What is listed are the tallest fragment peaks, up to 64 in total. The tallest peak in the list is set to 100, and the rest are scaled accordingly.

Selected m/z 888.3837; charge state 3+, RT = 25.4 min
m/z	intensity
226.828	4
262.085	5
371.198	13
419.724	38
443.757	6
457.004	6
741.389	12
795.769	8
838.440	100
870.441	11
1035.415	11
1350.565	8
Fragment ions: 741.389: y9; 371.198: y9++; 838.440: y10; 419.724: y10++; 1035.415: b11; 262.085: internal GGM(+15.99)
Rank 1: M(+15.99)YQGGEAGGPAAGGM(+15.99)DEDVPPSAGGAGPK
Conf.: toss-up
Also possible: n/a

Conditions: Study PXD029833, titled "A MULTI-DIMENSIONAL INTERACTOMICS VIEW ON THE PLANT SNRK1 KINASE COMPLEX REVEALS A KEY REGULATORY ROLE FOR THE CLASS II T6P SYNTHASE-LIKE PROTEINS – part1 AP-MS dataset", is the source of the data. Taxonomy: Arabidopsis thaliana. The digesting enzyme was trypsin.